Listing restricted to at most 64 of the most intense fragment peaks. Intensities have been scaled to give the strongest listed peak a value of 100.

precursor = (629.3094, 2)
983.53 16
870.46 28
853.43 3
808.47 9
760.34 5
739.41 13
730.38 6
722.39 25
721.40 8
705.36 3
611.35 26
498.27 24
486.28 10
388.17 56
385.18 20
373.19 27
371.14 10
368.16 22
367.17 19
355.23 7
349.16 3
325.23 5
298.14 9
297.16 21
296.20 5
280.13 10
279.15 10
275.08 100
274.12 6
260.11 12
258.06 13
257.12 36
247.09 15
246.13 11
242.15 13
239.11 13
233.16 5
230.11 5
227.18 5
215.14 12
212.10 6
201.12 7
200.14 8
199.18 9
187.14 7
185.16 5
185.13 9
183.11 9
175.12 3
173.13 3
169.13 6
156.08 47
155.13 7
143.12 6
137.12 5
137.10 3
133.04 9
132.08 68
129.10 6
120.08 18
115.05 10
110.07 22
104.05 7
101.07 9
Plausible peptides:
- NC[Carbamidomethyl]LMQLIQTH, probability 0.99
PTMs: carbamidomethylation on C2; Formula: C52H88N16O16S2; Precursor error: +2.9 ppm; Intensity explained: 70%; Bond coverage: 8 of 9
Fragment assignments:
mz,ion
101.07,imm. Q
104.05,imm. M
110.07,imm. H
133.04,imm. C(cam)
156.08,y1+
199.18,LI-CO internal
212.10,QT-H2O internal
227.18,LI internal
230.11,QT internal
239.11,y2-H2O+
242.15,QL internal
246.13,C[Carbamidomethyl]L-CO internal
247.09,a2+
257.12,y2+
258.06,b2-NH3+
260.11,MQ internal
274.12,C[Carbamidomethyl]L internal
275.08,b2+
355.23,QLI internal
367.17,y3-H2O+
368.16,y3-NH3+
371.14,b3-NH3+
373.19,LMQ internal
385.18,y3+
388.17,b3+
486.28,LMQL internal
498.27,y4+
611.35,y5+
721.40,y6-H2O+
722.39,y6-NH3+
739.41,y6+
760.34,b6+
853.43,y7-NH3+
870.46,y7+
983.53,y8+

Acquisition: Origin (species): Homo sapiens. Sample details: material: formalin-fixed paraffin-embedded tumor tissue; clinical group: diffuse large B-cell lymphoma; mixed: patient tumor and super-SILAC cell line standard; extract: tryptic peptides, strong anion exchange fractionation. Peptides were fragmented with HCD.